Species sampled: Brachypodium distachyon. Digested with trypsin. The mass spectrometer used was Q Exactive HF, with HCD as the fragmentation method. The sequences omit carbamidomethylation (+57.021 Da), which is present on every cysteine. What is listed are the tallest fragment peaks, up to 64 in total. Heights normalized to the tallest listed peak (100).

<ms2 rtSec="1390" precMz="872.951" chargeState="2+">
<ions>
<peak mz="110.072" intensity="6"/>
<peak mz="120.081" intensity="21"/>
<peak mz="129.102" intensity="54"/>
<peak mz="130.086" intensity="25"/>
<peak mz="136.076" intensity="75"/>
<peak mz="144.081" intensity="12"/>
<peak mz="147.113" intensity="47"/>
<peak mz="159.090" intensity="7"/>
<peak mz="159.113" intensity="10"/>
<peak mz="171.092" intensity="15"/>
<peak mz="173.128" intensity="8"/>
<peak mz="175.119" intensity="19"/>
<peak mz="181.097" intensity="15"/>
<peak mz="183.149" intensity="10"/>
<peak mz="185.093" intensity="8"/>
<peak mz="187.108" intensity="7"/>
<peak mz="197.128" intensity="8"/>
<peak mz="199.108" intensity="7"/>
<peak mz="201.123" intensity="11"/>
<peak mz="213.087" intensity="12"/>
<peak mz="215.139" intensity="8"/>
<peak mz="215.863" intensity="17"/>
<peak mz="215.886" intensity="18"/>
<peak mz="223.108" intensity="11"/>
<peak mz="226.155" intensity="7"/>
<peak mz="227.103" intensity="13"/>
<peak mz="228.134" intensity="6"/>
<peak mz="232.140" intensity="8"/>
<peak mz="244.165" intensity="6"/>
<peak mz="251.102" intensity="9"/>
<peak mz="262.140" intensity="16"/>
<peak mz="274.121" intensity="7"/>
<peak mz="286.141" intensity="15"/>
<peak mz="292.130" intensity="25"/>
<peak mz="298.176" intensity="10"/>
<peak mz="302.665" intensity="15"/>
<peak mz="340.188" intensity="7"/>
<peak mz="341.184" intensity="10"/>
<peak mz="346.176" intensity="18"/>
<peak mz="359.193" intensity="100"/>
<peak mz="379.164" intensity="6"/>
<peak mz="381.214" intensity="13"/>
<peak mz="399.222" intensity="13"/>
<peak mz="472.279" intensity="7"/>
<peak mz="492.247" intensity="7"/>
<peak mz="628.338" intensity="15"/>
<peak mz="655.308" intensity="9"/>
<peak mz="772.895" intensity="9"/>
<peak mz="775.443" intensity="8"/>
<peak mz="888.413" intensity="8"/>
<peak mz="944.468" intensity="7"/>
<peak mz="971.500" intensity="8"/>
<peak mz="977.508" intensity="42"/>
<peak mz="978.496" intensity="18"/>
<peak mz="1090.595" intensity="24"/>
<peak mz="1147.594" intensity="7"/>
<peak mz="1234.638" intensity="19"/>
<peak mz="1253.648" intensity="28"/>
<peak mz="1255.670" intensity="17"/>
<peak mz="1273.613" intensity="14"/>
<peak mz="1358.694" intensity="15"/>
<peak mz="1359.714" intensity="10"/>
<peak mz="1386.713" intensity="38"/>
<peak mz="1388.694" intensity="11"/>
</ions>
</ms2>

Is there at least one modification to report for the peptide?
Nope.

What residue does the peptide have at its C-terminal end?
Lysine (K)

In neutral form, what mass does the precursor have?
Evaluating 2 × (m/z − 1.00728) gives 1743.887 Da.

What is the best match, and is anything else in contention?
LSYQYISDRFLPDK
Conf.: 99%

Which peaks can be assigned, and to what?
120.081: imm F; 129.102: y1-H2O; 130.086: y1-NH3; 136.076: imm Y; 147.113: y1; 173.128: a2; 185.093: internal PD-CO; 201.123: b2; 213.087: internal PD; 223.108: internal SY-CO; 251.102: internal SY; 262.140: y2; 292.130: internal YQ; 341.184: y3-H2O; 346.176: b3-H2O; 359.193: y3; 379.164: internal SYQ; 472.279: y4; 492.247: b4; 655.308: b5; 772.895: y12++; 775.443: y6; 977.508: y8; 1090.595: y9; 1253.648: y10; 1273.613: b10; 1386.713: b11

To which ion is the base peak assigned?
Assignment for m/z 359.193: y3, i.e. the last 3 residues (PDK), charge 1+.

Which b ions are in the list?
b2, b4, b5, b10 and b11.

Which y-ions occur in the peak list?
y1, y2, y3, y4, y6, y8, y9, y10 and y12.

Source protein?
Clp R domain-containing protein (LOC100833605, A0A0Q3JMQ4), residues 468 to 481 (shared; other genes: 2).